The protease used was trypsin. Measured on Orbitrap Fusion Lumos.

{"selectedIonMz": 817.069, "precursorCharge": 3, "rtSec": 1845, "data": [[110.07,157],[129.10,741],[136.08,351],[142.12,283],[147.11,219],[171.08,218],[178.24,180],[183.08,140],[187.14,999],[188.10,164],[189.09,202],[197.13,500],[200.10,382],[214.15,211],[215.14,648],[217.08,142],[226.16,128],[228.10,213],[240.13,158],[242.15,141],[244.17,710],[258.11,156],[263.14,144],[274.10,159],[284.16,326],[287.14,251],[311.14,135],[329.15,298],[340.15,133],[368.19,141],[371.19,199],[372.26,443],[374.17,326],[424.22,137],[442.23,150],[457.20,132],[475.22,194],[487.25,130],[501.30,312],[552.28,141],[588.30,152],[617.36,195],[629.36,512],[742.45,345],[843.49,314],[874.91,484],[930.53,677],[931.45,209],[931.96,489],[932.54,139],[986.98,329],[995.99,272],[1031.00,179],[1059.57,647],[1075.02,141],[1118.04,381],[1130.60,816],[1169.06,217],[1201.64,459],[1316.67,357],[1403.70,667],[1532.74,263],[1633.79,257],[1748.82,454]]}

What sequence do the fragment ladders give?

Charge 3+ and m/z 817.069 put the neutral mass of the precursor at 2448.185 Da.

For the y series, read from the C-terminus and start from water plus a proton (19.018):
y1 147.11: +128.09 = K
y2 244.17: +97.06 = P
y3 372.26: +128.09 = K
y4 501.30: +129.04 = E
y5 629.36: +128.06 = Q
y6 742.45: +113.09 = L/I
y7 843.49: +101.04 = T
y8 930.53: +87.04 = S
y9 1059.57: +129.04 = E
y10 1130.60: +71.03 = A
y11 1201.64: +71.04 = A
y12 1316.67: +115.03 = D
y13 1403.70: +87.03 = S
y14 1532.74: +129.04 = E
y15 1633.79: +101.05 = T
y16 1748.82: +115.03 = D
Last y ion to whole peptide (MH+): 700.37 = a stretch of undetermined residues

Series: b; read from: N-terminus; start: a proton (1.007):
b2 215.14: +214.13 = maybe L/I + T; order not shown
b 588.30: +373.16 = a stretch of undetermined residues

Between the cleavages of b 588.30 and y 1748.82, by the precursor mass: 113.08 = L/I

Sequence with mass gaps: <gap 214.13><gap 373.16>LDTESDAAESTLQEKPK. L stands for leucine or isoleucine, which have the same mass.

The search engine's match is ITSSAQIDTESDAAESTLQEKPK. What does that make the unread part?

- IT: calculated 214.132, observed 214.13
- SSAQ: calculated 373.160, observed 373.16
The peptide's calculated mass is 2448.187 Da.

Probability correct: 99%
Interpreted peaks: y1 +K 147.11, y2 +P 244.17, y3 +K 372.26, y4 +E 501.30, y5 +Q 629.36, y6 +L 742.45, y7 +T 843.49, y8 +S 930.53, y9 +E 1059.57, y10 +A 1130.60, y11 +A 1201.64, y12 +D 1316.67, y13 +S 1403.70, y14 +E 1532.74, y15 +T 1633.79, y16 +D 1748.82, y16^2 874.91, y17^2 +I 931.45, y19^2 +AQ 1031.00, y21^2 +SS 1118.04, b2 +IT 215.14, b6 588.30, y1-H2O 129.10, y2-H2O 226.16, y4-H2O^2 242.15, b2-H2O 197.13, b3-H2O 284.16, b4-H2O 371.19, b5-H2O 442.23, a2 187.14, internal-TS-H2O 171.08, internal-TS 189.09, internal-AQ 200.10, internal-DT 217.08, internal-QE 258.11, internal-SDA 274.10, internal-SAQ 287.14, internal-SSAQ 374.17